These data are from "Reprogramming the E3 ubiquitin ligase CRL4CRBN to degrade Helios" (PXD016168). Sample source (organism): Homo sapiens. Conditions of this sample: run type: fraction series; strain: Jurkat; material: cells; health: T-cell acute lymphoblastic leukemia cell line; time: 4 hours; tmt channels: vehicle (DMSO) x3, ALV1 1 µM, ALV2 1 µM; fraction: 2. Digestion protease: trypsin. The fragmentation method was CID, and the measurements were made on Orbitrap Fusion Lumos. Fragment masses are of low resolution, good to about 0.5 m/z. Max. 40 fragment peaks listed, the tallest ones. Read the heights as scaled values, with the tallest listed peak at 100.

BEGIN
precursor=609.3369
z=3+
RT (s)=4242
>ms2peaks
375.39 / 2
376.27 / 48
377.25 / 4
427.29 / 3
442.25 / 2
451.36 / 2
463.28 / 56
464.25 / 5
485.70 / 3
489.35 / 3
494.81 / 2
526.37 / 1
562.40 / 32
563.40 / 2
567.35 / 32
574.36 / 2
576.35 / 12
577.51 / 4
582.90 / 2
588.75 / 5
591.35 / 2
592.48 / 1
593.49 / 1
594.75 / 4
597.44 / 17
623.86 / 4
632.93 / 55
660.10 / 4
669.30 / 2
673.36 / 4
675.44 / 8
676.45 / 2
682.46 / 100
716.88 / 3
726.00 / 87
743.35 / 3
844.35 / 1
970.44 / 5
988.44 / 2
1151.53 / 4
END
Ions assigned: {"682.46": "b11^2", "726.00": "b12^2", "463.28": "y2", "632.93": "b10^2", "376.27": "y1", "567.35": "b9-H2O^2", "562.40": "y3", "576.35": "b9^2", "675.44": "y4", "970.44": "b8-H2O", "464.25": "y2 M+1", "1151.53": "b9", "623.86": "b10-H2O^2", "377.25": "y1 M+1", "673.36": "b11-H2O^2", "485.70": "b8-H2O^2", "716.88": "b12-H2O^2", "743.35": "b5", "563.40": "y3 M+1", "988.44": "b8", "676.45": "y4 M+1"}
Candidate peptides: {"[TMT6plex]-GTPEETGSYLVSK[TMT6plex]": "almost certain"}
Calculated monoisotopic mass: 1824.9875 Da; Precursor mass error: +0.8 ppm; Explained intensity: 89%; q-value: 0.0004; From protein: Mucosa-associated lymphoid tissue lymphoma translocation protein 1 (MALT1, Q9UDY8); Protein positions: 649-661; Species: Homo sapiens; Order not fixed by the main ion series: G1-E5, T6-S8